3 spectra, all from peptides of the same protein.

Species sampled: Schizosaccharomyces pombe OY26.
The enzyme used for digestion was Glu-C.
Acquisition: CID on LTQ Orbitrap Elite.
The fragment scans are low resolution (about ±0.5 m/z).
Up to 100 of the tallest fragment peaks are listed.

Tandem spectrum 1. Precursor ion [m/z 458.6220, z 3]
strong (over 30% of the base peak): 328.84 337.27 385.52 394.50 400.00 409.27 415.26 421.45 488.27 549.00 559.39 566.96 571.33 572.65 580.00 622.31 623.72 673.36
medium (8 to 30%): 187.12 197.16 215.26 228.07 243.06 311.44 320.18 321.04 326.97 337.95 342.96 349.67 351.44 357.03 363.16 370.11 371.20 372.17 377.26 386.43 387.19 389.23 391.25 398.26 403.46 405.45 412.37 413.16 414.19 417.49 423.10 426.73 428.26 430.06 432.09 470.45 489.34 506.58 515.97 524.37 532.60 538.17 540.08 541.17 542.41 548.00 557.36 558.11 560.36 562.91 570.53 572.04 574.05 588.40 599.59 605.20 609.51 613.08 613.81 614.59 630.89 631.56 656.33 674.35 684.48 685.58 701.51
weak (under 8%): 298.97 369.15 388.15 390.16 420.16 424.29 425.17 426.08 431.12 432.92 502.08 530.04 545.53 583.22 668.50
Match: KIKAFINAVKEL
ID confidence: very high, 99%
Other contenders: none close
Fragment ions: y6^2 = 337.27 | b6^2 = 351.44 | y3 = 389.23 | y3 13C = 390.16 | b11^3 = 415.26 | y4 = 488.27 | y4 13C = 489.34 | b10^2 = 557.36 | y5 = 559.39 | y5 13C = 560.36 | y10^2 = 566.96 | b5 = 588.40 | b11^2 = 622.31 | y11^2 = 623.72 | y6 = 673.36 | y6 13C = 674.35 | b6 = 701.51

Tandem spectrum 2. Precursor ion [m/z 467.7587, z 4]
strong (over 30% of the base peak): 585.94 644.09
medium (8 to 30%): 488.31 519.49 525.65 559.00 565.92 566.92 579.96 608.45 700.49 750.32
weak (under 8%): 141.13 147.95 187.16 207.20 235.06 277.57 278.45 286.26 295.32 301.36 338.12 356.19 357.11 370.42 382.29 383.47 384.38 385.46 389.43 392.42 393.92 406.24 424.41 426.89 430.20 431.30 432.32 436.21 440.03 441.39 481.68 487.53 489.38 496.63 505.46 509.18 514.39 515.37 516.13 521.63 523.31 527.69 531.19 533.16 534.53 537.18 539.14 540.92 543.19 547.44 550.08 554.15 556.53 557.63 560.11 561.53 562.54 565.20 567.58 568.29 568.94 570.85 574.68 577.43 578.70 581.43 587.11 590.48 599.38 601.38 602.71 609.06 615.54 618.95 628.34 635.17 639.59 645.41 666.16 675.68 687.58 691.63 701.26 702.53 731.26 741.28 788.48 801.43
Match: LGAKVIGVNNRNLHSFE
ID confidence: very high, 99%
Other contenders: none close
Fragment ions: y4 or b15-H2O^3 = 519.49 | b15^3 = 525.65 | y9^2 = 565.92 | y15^3 = 566.92 | y16^3 = 585.94 | y11^2 = 644.09 | y12^2 = 700.49 | y13^2 = 750.32

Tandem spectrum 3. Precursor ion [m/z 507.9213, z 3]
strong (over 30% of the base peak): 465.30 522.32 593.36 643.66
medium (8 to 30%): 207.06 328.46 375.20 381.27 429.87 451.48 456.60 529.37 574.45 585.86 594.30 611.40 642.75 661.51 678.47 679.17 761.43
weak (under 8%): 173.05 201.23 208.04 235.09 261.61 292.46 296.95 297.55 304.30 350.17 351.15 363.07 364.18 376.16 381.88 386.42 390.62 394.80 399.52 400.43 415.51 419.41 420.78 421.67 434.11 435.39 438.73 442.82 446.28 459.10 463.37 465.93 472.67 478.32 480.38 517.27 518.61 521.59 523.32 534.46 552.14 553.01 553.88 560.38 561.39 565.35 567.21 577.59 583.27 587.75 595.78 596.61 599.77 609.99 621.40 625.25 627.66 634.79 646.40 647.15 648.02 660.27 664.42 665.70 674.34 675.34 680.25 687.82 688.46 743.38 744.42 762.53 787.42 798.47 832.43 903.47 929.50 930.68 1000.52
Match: SLMRASDPAAFARE
ID confidence: very high, 99%
Other contenders: none close
Fragment ions: y3 = 375.20 | y3 13C = 376.16 | y7^2 or b7^2 = 381.27 | b8^2 or y8-H2O^2 = 429.87 | y8^2 = 438.73 | b9-H2O^2 or b9-NH3^2 = 456.60 | b9^2 = 465.30 | y4 = 522.32 | y4 13C = 523.32 | b11^2 = 574.45 | y5 = 593.36 | y5 13C = 594.30 | b12^2 = 609.99 | y12^2 = 661.51 | y6 = 664.42 | b13-H2O^2 = 679.17 | y7 or b7 = 761.43 | b9 = 929.50 | b9 13C = 930.68 | b10 = 1000.52

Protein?
Multifunctional tryptophan biosynthesis protein (trp1, Q92370).

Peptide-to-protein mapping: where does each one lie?
LGAKVIGVNNRNLHSFE (441-457), SLMRASDPAAFARE (504-517), KIKAFINAVKEL (748-759).

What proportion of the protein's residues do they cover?
They cover 6% of the protein, 43 of its 759 residues.